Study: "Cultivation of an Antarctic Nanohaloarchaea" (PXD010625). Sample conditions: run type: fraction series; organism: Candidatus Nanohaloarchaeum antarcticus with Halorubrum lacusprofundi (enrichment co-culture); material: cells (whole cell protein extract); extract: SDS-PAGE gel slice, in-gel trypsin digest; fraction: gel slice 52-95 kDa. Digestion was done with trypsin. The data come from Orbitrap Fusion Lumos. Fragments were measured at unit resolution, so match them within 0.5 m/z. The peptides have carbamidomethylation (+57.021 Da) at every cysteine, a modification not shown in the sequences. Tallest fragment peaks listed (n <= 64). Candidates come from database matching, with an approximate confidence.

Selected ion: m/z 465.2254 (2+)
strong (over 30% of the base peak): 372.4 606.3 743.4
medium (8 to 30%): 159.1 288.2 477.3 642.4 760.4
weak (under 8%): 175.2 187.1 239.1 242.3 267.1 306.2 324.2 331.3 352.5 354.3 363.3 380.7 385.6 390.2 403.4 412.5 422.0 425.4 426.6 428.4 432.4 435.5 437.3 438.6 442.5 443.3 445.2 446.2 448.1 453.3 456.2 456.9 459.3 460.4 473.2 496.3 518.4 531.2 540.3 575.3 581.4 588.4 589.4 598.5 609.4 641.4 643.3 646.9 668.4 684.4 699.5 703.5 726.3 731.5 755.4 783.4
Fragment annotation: 175.2 y1 +R, 390.2 y3 +QS, 477.3 y4 +S, 606.3 y5 +E, 743.4 y6 +H, 372.4 y6++, 324.2 b3 +SVH, 453.3 b4 +E, 459.3 y4-H2O, 588.4 y5-H2O, 306.2 b3-H2O, 159.1 a2, 460.4 y4-H2O iso1, 589.4 y5-H2O iso1
Peptide: SVHESQSR
Match confidence: very strong, 99%
Molecular formula: C36H60N14O15; Calculated monoisotopic mass: 928.4363 Da; Cleavages seen: 5 of 7; Cleavage: one end was not made by the enzyme; Residues whose order the peaks leave open: S1-V2, Q6-S7